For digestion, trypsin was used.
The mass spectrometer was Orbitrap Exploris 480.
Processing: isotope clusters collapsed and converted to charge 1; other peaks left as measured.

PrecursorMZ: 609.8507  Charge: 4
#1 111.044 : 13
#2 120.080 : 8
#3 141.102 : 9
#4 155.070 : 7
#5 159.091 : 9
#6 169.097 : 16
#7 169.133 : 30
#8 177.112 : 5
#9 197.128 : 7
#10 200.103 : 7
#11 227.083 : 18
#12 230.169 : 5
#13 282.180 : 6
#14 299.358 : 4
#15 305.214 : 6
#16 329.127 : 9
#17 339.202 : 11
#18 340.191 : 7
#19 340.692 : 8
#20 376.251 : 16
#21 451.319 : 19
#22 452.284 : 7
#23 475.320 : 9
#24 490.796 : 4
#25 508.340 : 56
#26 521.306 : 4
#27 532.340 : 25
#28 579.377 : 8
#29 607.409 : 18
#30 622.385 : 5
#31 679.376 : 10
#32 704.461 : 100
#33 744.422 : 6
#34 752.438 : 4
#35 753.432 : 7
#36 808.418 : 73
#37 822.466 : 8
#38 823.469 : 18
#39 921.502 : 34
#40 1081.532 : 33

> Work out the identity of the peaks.
int PA-CO 141.10, int PA 169.10, int PV-CO 169.13, int PV 197.13, int PAL 282.18, cleaved tag 305.21, int C(cam)PA 329.13, int PALG 339.20, b1+ 376.25, y1+ 451.32, int PALGI 452.28, b2+ 475.32, y2+ 508.34, b3+ 532.34, y3+ 607.41, b4+ 679.38, y4+ 704.46, b5-CH4SO+ 744.42, b5+ 808.42, b6+ 921.50, b7+ 1081.53

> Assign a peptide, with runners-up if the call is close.
(tmtpro)-AVGM(ox)ELC(cam)PALGISIPVGK(tmtpro) - 99%